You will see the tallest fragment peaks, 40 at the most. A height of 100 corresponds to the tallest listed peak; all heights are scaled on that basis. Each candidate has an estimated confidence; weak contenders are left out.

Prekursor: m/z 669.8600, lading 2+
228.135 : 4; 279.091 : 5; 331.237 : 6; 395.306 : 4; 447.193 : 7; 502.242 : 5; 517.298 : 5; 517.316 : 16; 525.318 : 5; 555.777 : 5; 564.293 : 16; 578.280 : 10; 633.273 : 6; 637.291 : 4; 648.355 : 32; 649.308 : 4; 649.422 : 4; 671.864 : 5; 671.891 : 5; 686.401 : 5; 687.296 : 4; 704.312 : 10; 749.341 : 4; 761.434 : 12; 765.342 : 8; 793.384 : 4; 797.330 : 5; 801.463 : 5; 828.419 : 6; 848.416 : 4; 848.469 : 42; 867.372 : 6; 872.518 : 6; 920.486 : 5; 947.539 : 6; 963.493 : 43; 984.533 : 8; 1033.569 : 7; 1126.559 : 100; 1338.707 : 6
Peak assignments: {"331.237": "y3 +ALK", "517.316": "y4 +W", "648.355": "y5 +M", "761.434": "y6 +I", "848.469": "y7 +S", "963.493": "y8 +D", "1126.559": "y9 +Y", "578.280": "b5", "1338.707": "p", "447.193": "internal DSIM"}
Ranked matches:
1. LVYDSIMWALK (0.99)
Calculated mass: 1337.7053 Da
Error: +0.1 ppm
Share of listed intensity explained: 61%
Backbone bonds with an ion: 7 of 10
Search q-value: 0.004
Measured neutral mass: 1337.705 Da
Stretches of unproven order: L1-V2, A9-K11

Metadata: The sample under study is from Adineta vaga. Recorded for this sample: material: whole animal soluble protein extract. Proteins were subjected to digestion with trypsin. Spectra from timsTOF Pro.